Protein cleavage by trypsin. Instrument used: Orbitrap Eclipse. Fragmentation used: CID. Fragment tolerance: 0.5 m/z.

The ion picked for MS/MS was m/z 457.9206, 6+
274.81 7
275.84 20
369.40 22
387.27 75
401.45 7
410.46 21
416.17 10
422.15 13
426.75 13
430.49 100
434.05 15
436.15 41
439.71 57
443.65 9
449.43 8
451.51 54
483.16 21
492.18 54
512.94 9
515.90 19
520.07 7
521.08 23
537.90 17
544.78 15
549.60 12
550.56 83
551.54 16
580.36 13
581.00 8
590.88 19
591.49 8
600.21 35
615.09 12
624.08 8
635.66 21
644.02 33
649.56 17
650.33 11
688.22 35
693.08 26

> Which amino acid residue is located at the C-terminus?
Lysine, symbol K.

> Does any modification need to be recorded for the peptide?
Yes. To report: a TMTpro tag on the N-terminus, oxidation on M15 and a TMTpro tag on K19.

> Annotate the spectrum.
ion	m/z
y2(2+)	275.84
y1	451.51
b10(3+)	492.18
b6(2+) or b11(3+)	515.90
y6(2+)	521.08
y2	550.56
y2 13C	551.54
y8(2+)	600.21
b8(2+)	624.08
y9(2+)	635.66
y3	649.56
b9(2+)	688.22

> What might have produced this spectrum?
[TMTpro]-RGHVFEESQVAGTPM[Oxidation]FVVK[TMTpro]
Estimated probability: 98%
Competing matches: nothing close

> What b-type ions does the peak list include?
b8, b9 and b10.

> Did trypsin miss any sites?
1 skipped, after R1.